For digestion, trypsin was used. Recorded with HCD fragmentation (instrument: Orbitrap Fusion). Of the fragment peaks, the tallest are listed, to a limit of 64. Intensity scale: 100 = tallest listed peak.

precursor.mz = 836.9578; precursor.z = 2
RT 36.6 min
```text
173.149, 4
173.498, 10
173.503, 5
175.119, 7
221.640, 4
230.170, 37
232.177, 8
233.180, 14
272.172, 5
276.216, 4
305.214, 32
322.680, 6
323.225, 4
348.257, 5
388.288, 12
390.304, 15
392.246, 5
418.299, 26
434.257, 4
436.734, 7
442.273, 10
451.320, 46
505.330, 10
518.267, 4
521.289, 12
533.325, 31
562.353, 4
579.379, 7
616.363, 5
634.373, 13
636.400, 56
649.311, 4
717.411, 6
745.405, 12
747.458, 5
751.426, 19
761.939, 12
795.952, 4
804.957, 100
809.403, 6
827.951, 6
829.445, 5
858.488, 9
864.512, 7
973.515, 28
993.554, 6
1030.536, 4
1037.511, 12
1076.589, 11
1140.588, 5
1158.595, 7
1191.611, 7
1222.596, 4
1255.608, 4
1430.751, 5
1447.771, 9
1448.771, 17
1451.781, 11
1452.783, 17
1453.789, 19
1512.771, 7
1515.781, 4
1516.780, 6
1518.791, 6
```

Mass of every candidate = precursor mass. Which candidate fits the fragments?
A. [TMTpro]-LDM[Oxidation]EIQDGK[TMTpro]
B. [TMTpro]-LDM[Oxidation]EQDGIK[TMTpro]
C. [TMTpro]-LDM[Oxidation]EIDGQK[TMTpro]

C: [TMTpro]-LDM[Oxidation]EIDGQK[TMTpro]. Ion matches (b and y): 10 for A, 9 for B and 13 for C.

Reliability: firm, 99%
Peak assignments: y1+ +K[TMTpro] 451.320; y2+ +Q 579.379; y3+ +G 636.400; y4+ +D 751.426; y5+ +I 864.512; y6+ +E 993.554; y7+ +M[Oxidation] 1140.588; y8+ +D 1255.608; b1+ +[TMTpro]-L 418.299; b2+ +D 533.325; b4+ +M[Oxidation]E 809.403; b6+ +ID 1037.511; b8+ +GQ 1222.596; y2-NH3+ 562.353; y7-CH4SO+ 1076.589; y8-CH4SO+ 1191.611; b3-CH4SO+ 616.363; b4-CH4SO+ 745.405; b5-CH4SO+ 858.488; b6-CH4SO+ 973.515; b7-CH4SO+ 1030.536; b8-CH4SO+ 1158.595; a1+ 390.304; a2+ 505.330; p-CH4SO++ 804.957; p-H2O++ 827.951; cleaved tag 305.214